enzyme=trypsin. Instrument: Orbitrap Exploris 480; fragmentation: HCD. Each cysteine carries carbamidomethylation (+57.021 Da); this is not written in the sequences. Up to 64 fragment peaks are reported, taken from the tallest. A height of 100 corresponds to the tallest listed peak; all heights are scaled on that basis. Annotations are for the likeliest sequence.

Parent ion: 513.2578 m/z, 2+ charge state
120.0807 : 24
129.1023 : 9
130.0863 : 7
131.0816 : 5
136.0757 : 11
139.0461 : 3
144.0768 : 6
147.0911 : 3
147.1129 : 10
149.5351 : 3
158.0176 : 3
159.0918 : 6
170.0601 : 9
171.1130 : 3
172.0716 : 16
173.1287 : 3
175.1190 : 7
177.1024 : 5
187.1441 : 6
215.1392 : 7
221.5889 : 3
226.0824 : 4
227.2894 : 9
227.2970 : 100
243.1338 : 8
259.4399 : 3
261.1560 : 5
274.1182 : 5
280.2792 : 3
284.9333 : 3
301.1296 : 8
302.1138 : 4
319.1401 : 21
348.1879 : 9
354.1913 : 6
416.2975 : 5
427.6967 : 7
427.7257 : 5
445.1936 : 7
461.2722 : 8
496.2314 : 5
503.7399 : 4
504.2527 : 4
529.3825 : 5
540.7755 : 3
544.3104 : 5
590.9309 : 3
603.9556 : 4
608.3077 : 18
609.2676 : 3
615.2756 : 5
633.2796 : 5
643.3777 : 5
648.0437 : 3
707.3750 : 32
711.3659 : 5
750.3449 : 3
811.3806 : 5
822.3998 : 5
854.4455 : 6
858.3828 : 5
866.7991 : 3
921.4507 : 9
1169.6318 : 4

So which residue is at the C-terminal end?
K (lysine).

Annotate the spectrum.
mz,ion
120.0807,F immonium
129.1023,y1-H2O
130.0863,y1-NH3
144.0768,a2
147.1129,y1
172.0716,b2
261.1560,y2
301.1296,b3-H2O
302.1138,b3-NH3
319.1401,b3
348.1879,y3
354.1913,y6++
427.7257,y7++
461.2722,y4
504.2527,prec-H2O++
544.3104,y5-CH4SO
608.3077,y5
643.3777,y6-CH4SO
707.3750,y6
854.4455,y7

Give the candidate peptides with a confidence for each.
NGFVM(+15.99)LSNK 99%